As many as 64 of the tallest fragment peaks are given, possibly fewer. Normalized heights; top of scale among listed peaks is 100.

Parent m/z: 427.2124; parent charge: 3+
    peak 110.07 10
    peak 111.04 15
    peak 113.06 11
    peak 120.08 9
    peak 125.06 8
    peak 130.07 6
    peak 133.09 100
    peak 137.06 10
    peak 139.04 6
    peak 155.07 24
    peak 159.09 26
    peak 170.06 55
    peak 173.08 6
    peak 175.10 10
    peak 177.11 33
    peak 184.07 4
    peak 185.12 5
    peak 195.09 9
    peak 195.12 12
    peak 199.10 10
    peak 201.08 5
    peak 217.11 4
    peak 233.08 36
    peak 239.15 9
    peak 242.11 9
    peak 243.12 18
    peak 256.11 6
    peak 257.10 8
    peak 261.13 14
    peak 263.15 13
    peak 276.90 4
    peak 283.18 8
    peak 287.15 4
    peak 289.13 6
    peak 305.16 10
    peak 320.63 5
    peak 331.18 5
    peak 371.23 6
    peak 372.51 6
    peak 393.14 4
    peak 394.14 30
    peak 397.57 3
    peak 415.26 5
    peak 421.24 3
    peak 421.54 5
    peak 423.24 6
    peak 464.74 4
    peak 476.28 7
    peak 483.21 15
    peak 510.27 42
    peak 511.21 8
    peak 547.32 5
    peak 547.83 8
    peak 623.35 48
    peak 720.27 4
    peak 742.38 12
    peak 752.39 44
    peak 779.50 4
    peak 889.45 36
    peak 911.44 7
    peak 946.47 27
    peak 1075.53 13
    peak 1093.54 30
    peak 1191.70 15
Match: WFGHELSTRF (99%)
Mods: none; Elemental formula: C61H82N16O15; Bonds covered: 7 of 9; Organism: Homo sapiens; Observed mass: 1278.615 Da
Labelled peaks: 110.07 = immonium H, 120.08 = immonium F, 159.09 = immonium W, 305.16 = y(2)-NH3+, 421.54 = prec-NH3+++, 423.24 = y(3)+, 464.74 = y(8)-H2O++, 510.27 = y(4)+, 623.35 = y(5)+, 752.39 = y(6)+, 889.45 = y(7)+, 946.47 = y(8)+, 1075.53 = y(9)-H2O+, 1093.54 = y(9)+

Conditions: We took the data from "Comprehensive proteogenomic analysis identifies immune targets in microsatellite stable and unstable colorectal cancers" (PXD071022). The sample material stems from Homo sapiens. Sample conditions: material: primary tumor tissue (colon); clinical group: colorectal adenocarcinoma; extract: HLA class I peptides (W6/32 immunoprecipitation). The spectra come from peptides that were not subjected to protease digestion. The instrument was Orbitrap Ascend.